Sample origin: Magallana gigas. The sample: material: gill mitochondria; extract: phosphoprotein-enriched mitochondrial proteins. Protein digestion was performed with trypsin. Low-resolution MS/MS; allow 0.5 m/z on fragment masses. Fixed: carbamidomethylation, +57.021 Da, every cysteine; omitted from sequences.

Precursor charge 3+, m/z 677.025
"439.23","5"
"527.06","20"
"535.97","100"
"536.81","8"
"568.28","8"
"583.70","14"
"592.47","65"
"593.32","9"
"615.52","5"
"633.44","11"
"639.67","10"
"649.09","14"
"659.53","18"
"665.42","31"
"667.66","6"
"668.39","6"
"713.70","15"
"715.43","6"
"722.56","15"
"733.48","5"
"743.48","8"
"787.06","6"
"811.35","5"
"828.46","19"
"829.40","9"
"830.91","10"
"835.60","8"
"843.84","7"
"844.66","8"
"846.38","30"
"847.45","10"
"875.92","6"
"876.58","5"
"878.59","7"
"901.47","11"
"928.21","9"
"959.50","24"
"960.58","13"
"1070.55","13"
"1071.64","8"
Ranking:
#1 EVLDEFILPTENQQVVR [high]
Elemental formula: C90H145N23O30; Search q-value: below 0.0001; Protein: Probable RNA-binding protein EIF1AD (CGI_10019586, K1PS57); Position in protein: 13-29
Peaks accounted for: 743.48 y6+; 1070.55 y9+; 535.97 y9++; 592.47 y10++; 649.09 y11++; 722.56 y12++; 787.06 y13++; 844.66 y14++; 901.47 y15++; 733.48 b6+; 846.38 b7+; 959.50 b8+; 878.59 b15++; 928.21 b16++; 835.60 y14-H2O++; 439.23 b4-H2O+; 568.28 b5-H2O+; 715.43 b6-H2O+; 828.46 b7-H2O+; 829.40 b7-H2O+ 13C; 847.45 b7+ 13C; 960.58 b8+ 13C; 1071.64 y9+ 13C